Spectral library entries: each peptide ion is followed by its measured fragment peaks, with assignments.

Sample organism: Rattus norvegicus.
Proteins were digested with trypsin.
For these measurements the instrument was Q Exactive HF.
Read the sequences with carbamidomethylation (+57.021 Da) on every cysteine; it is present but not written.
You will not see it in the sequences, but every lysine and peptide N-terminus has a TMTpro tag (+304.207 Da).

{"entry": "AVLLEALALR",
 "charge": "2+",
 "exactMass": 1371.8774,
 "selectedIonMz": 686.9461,
 "mz": [120.081,157.133,158.092,175.119,230.170,233.180,271.176,305.214,342.214,348.256,359.240,376.251,415.768,416.270,451.287,472.324,475.319,543.361,588.404,672.403,701.487,741.433,785.487,786.490,830.530,898.571,899.573,901.567,902.570,997.639,998.642,1014.651,1069.679,1085.688,1141.714,1144.724,1195.725,1198.734,1212.749,1215.758,1242.750,1373.886],
 "y": [16,10,16,97,20,11,20,21,15,21,13,61,20,21,11,11,51,93,73,23,75,12,15,20,63,20,35,38,65,18,52,34,30,26,48,31,53,69,669,999,127,867],
 "annotation": ["","","y1-NH3","y1","","","y2-NH3","tag ion","y3-NH3","a1","y3","b1","","","","y4","b2","y5","b3","y6","b4","","y7","","b5","y8","","b6","","y9","","b7","","b8","","","","","","","",""]}
Est. probability: 99%